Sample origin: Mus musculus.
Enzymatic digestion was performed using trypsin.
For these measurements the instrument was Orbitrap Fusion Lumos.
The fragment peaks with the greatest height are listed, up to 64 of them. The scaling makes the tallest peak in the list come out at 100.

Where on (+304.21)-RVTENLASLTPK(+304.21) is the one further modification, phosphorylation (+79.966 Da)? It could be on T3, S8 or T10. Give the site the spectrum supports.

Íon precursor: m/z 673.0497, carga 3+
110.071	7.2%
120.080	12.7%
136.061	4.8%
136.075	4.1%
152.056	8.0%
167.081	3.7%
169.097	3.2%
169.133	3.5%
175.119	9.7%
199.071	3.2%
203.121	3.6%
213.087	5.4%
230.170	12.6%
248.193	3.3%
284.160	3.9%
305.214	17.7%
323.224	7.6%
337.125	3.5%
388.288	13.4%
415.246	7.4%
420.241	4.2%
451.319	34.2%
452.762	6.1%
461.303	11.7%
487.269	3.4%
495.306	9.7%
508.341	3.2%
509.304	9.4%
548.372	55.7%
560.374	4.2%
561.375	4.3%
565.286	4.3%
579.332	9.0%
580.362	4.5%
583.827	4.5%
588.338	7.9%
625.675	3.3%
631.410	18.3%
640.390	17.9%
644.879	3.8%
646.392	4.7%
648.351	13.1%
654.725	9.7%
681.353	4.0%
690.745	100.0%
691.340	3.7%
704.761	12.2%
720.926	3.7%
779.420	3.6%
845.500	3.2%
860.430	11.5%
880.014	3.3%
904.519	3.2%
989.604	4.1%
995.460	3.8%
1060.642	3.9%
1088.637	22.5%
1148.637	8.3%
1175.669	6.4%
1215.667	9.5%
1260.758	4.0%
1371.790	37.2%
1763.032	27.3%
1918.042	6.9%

The site is T10, that is, (+304.21)-RVTENLASLT(+79.97)PK(+304.21). b(8)++ at 588.338, b(9)++ at 644.879 and b(8) at 1175.669 will fit T10 but will not fit S8. T10 fits b(6)++ at 509.304, b(8)++ at 588.338 and b(7) at 1088.637; the alternative, T3, fails to.

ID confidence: 0.99
Fragment assignments:
305.214,intact tag
451.319,y(1)
452.762,b(5)++
509.304,b(6)++
548.372,y(2)
579.332,b(8)-H2O++
588.338,b(8)++
631.410,y(3)-H3PO4
640.390,precursor-H3PO4+++
644.879,b(9)++
904.519,b(5)
1060.642,a(7)
1088.637,b(7)
1175.669,b(8)
1371.790,b(10)-H3PO4